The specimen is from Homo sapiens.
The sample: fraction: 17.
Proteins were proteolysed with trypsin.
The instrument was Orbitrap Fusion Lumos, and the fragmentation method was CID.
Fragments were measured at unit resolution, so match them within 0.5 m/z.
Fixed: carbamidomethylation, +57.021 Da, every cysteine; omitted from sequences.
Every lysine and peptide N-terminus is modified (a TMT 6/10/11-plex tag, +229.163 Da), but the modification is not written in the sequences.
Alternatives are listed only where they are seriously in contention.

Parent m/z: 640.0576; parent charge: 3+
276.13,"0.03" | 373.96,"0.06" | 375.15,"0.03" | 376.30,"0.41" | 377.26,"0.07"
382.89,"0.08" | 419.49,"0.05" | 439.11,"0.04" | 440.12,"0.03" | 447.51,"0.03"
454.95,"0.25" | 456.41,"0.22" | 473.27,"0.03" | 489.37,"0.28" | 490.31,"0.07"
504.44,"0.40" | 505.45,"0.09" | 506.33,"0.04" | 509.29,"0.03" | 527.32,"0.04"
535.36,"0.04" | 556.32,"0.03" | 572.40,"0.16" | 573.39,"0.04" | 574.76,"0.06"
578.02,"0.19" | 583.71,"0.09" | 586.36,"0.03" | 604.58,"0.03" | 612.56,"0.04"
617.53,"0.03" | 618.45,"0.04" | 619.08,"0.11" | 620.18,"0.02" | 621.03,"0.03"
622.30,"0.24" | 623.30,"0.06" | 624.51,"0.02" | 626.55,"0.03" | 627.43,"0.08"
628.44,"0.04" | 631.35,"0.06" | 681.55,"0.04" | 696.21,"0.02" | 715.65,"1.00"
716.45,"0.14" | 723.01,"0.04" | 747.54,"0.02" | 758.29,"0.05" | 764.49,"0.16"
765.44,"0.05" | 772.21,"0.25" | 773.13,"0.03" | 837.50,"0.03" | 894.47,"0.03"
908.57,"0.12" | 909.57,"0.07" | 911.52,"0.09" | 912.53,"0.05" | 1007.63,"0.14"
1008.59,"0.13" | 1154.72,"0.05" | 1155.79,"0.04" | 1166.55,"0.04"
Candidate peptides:
1. LNVAPLAVFQM(+15.99)LK (0.99)
Error: -0.9 ppm
Matched intensity: 65%
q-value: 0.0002
Measured neutral mass: 1917.151 Da
Peaks accounted for:
- y1, 376.30
- y1 isotope, 377.26
- b7++, 454.95
- y5++, 456.41
- y2, 489.37
- y2 isotope, 490.31
- b8++, 504.44
- b3, 556.32
- b9++, 578.02
- b4, 627.43
- b4 isotope, 628.44
- b11++, 715.65
- y4, 764.49
- y4 isotope, 765.44
- b12++, 772.21
- b6, 837.50
- y5-NH3, 894.47
- b7, 908.57
- b7 isotope, 909.57
- y5, 911.52
- y5 isotope, 912.53
- b8, 1007.63
- b9, 1154.72
- b9 isotope, 1155.79